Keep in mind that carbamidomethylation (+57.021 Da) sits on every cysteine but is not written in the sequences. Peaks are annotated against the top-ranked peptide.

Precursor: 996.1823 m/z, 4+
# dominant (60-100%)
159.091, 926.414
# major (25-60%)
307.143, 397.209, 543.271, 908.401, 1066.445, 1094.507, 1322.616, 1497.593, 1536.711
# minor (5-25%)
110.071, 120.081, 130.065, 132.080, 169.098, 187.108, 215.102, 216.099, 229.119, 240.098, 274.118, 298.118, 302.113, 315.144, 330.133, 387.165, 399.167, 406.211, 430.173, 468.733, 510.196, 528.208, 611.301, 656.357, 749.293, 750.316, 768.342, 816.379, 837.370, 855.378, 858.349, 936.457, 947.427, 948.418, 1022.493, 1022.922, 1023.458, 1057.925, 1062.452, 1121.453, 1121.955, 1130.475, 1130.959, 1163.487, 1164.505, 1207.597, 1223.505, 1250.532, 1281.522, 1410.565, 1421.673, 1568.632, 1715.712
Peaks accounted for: 307.143 y2 +CK, 406.211 y3 +V, 543.271 y4 +H, 656.357 y5 +I, 816.379 y6 +C, 947.427 y7 +M, 1062.452 y8 +D, 1163.487 y9 +T, 1250.532 y10 +S, 1410.565 y11 +C, 1497.593 y12 +S, 749.293 y12 2+, 1568.632 y13 +A, 1715.712 y14 +F, 858.349 y14 2+, 1022.922 y17 2+ +NNT, 1066.445 y18 2+ +S, 1130.475 y19 2+ +Q, 1223.505 y20 2+ +W, 240.098 b2 +(pyro)-QQ, 387.165 b3 +F, 768.342 b6 +PFH, 855.378 b7 +S, 926.414 b8 +A, 1023.458 b9 +P, 1094.507 b10 +A, 1207.597 b11 +L, 1322.616 b12 +D, 1421.673 b13 +V, 1536.711 b14 +D, 1057.925 y18-NH3 2+, 1121.453 y19-H2O 2+, 1121.955 y19-NH3 2+, 837.370 b7-H2O, 908.401 b8-H2O, 169.098 internal AP, 187.108 internal DV-CO, 215.102 internal DV, 216.099 internal QS, 229.119 internal LD, 274.118 internal DW-CO, 302.113 internal DW, 315.144 internal WQ, 397.209 internal PALD, 430.173 internal DWQ, 611.301 internal PALDVD, 110.071 imm H, 120.081 imm F, 159.091 imm W
Call: (pyro)-QQFPFHSAPALDVDWQSNNTFASCSTDMCIHVCK
ID confidence: firm
Next best: -
Chemical formula: C172H249N47O55S4
Theoretical neutral mass: 3980.7015 Da
Bond coverage: 27 of 33
Measured neutral mass: 3980.700 Da

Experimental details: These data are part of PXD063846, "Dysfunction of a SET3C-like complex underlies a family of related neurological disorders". Organism(s): Mus musculus. The study asks how neurodevelopmental disorder genes TBLR1, ANKRD11 and SETD5 assemble with the NCoR corepressor into a SET3C-like complex, and whether pathogenic missense mutations disrupt it. Tagged wild-type or mutant baits (TBLR1-mCherry in TBLR1-null Flp-In T-REx 293 cells, EGFP-ANKRD11, EGFP-SETD5) were immunoprecipitated in triplicate transfections and co-purifying proteins were identified by mass spectrometry. Experimental condition: strain: Flp-In T-REx 293; material: cells; genotype: TBLR1 knockout; treatment: bait: wild-type TBLR1-mCherry. enzyme=trypsin. The method of fragmentation was HCD.